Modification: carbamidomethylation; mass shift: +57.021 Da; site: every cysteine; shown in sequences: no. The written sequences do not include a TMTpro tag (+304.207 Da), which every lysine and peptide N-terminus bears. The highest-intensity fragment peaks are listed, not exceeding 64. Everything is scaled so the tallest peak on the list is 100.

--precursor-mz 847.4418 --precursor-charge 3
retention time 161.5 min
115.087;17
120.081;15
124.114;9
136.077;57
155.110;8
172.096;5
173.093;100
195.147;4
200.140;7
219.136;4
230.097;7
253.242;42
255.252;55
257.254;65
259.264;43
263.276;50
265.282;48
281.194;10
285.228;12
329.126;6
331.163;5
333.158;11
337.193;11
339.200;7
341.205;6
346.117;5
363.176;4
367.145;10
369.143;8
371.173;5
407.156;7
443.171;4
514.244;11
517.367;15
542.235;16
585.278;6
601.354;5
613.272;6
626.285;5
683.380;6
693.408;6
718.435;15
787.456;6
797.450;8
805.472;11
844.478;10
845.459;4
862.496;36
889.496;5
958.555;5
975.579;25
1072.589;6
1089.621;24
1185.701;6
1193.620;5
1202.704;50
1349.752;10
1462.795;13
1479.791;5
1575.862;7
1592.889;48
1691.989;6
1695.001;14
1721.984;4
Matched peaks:
136.08	Y immonium
173.09	y2
329.13	internal APC
346.12	internal CAGG
443.17	internal PCAGG
517.37	b2
542.24	internal PCAGGV
718.44	b4
787.46	b5-H2O
805.47	b5
844.48	b6-H2O
845.46	b6-NH3
862.50	b6
958.56	b7-NH3
975.58	b7
1072.59	b8-NH3
1089.62	b8
1202.70	b9
1462.80	b11-NH3
1479.79	b11
1575.86	b12-NH3
1592.89	b12
Call: IVSNSGLNIYNLYAPCAGGVPG, probability 0.90
Modifications: only the fixed ones | Mass error: -1.2 ppm | Backbone bonds with an ion: 10 of 21 | Observed mass: 2539.304 Da

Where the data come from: The biological material was derived from Cricetulus griseus. Sample details: run type: fraction series; strain: CHO-K1 GS; material: cells; extract: tryptic peptides, high pH reversed-phase fraction; fraction: fraction 4. The proteins had been digested by trypsin. Run on timsTOF Pro.